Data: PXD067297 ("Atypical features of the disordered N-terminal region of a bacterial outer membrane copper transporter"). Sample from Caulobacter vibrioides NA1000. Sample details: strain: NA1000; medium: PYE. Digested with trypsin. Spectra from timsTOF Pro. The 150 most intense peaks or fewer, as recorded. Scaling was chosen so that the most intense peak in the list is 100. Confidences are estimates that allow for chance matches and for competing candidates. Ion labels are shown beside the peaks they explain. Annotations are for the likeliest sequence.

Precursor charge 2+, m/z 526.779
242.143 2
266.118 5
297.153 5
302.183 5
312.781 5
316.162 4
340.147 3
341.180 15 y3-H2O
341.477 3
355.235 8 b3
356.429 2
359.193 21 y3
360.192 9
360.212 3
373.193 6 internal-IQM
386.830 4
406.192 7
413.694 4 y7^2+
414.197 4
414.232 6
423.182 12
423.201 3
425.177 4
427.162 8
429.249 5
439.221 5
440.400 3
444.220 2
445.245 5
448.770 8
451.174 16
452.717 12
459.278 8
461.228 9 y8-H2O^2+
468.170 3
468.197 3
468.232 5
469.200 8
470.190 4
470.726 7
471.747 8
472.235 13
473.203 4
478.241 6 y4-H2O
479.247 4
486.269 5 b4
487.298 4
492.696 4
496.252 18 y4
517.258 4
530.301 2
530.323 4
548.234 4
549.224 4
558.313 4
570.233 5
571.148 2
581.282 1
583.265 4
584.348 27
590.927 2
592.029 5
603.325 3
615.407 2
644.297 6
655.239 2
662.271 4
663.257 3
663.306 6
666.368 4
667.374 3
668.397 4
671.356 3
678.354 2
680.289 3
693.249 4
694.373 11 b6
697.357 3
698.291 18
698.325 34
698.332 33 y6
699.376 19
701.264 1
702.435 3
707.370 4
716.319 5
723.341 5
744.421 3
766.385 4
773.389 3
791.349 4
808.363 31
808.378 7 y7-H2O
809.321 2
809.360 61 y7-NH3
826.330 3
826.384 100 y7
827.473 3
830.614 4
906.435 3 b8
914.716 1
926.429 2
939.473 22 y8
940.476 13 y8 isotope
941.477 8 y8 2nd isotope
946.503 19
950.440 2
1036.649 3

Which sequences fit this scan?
{"LIQMAHPDK": "99%"}

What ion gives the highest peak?
The peak at m/z 826.384 is y7: the last 7 residues (QMAHPDK), charge 1+.

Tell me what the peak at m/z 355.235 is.
m/z 355.235 is labelled b3, which refers to the first 3 residues (LIQ), charge 1+.

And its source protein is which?
DnaJ domain protein (CCNA_02245, A0A0H3C9X5), residues 114 to 122.